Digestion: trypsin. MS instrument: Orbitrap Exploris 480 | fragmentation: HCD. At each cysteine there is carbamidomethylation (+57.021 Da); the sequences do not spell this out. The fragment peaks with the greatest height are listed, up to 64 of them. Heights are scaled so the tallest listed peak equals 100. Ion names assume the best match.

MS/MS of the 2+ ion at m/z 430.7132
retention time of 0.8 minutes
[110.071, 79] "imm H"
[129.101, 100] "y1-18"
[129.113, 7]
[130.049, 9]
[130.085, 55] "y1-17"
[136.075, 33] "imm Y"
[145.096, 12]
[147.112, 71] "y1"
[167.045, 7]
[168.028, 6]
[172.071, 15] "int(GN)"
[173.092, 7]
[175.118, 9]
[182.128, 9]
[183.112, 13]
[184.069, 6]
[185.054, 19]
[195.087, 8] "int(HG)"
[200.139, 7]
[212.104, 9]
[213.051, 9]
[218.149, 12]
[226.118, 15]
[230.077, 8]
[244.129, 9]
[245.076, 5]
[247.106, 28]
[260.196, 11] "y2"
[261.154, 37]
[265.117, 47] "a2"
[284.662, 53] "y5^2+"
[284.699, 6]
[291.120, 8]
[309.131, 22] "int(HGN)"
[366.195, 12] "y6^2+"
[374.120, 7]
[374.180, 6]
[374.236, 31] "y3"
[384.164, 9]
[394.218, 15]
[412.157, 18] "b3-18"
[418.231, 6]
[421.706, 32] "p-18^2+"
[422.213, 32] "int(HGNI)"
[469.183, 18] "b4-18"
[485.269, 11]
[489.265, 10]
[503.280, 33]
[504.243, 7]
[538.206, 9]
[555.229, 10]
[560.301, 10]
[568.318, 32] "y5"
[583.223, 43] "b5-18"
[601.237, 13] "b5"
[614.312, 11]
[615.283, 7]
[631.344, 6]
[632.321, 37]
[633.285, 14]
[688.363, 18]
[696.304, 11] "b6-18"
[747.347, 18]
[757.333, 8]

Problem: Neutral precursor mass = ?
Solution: Evaluating 2 × (m/z − 1.00728) gives 859.412 Da.

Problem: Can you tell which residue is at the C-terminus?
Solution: K, lysine.

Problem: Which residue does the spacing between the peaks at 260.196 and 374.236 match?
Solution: gap=114.040; residue=asparagine (N); residue mass=114.043

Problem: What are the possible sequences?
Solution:
* EYHGNIK 99%
Looks chimeric with: ATGAAAAEAK/2 at m/z 430.72, with 173.09: b2, 218.15: y2, 418.23: y4, 489.27: y5, 560.30: y6, 688.36: y8